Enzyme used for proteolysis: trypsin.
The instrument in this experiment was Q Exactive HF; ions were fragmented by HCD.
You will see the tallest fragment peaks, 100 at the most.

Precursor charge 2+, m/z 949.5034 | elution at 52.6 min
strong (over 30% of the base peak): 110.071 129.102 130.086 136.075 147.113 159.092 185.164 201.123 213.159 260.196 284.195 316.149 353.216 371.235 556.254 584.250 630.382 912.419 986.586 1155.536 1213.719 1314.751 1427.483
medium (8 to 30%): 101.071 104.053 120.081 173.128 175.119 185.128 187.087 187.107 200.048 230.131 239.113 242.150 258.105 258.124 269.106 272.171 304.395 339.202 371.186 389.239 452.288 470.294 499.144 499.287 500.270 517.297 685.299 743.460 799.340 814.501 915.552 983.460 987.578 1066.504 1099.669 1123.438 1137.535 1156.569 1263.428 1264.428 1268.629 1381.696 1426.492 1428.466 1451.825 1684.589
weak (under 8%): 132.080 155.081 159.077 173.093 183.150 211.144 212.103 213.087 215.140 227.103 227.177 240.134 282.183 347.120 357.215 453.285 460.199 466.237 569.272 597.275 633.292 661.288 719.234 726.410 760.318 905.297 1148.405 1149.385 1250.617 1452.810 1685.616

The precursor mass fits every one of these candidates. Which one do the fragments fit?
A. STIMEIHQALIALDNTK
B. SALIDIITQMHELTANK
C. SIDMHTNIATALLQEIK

C

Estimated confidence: very high
Ion assignments: imm. Q (101.071) | imm. M (104.053) | imm. H (110.071) | y1-H2O (129.102) | y1-NH3 (130.086) | y1 (147.113) | internal AT-H2O (155.081) | internal AT (173.093) | a2 (173.128) | internal IA (185.128) | b2 (201.123) | internal LL (227.177) | internal HT (239.113) | internal LQ (242.150) | y2 (260.196) | internal MH (269.106) | b3 (316.149) | internal IATA (357.215) | y3 (389.239) | internal HTNI (466.237) | y4-H2O (499.287) | y4-NH3 (500.270) | y4 (517.297) | a5 (556.254) | b11-H2O++ (569.272) | b5 (584.250) | y5 (630.382) | b6 (685.299) | y13++ (726.410) | y6 (743.460) | b7 (799.340) | y7 (814.501) | b8 (912.419) | y8 (915.552) | b9 (983.460) | y9 (986.586) | b10-H2O (1066.504) | y10 (1099.669) | b11-H2O (1137.535) | b11 (1155.536) | y11 (1213.719) | b12-H2O (1250.617) | b12 (1268.629) | y12 (1314.751) | y13 (1451.825)